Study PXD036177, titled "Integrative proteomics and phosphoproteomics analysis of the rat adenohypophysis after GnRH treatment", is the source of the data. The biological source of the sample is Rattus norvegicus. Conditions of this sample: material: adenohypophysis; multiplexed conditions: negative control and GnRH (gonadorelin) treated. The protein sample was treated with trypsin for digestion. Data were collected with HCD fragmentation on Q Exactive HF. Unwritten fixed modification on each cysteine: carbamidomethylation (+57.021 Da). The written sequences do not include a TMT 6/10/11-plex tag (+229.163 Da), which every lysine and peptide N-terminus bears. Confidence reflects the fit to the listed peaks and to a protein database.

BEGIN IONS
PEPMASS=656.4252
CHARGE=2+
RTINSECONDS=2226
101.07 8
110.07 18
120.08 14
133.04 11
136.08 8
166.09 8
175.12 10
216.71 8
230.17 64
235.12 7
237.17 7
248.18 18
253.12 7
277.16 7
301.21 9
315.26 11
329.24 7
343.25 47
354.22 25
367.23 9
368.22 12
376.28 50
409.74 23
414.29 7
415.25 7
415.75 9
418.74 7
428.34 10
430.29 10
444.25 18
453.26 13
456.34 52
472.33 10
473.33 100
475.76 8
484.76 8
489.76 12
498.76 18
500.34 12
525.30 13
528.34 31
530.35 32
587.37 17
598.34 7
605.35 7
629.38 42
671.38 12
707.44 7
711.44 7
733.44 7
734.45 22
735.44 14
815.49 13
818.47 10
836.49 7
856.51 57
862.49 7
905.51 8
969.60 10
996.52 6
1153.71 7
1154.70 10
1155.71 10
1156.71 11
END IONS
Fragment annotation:
whole tag	230.17
a1+	315.26
b1+	343.25
y1+	376.28
a2+	428.34
b2+	456.34
y3+	530.35
y7+	856.51
y8+	969.60
Best candidate: LIPTGAPGK
How sure: fair
Could also be: LIPTGAGPK (speculative)
The order of two neighbouring residues is in doubt.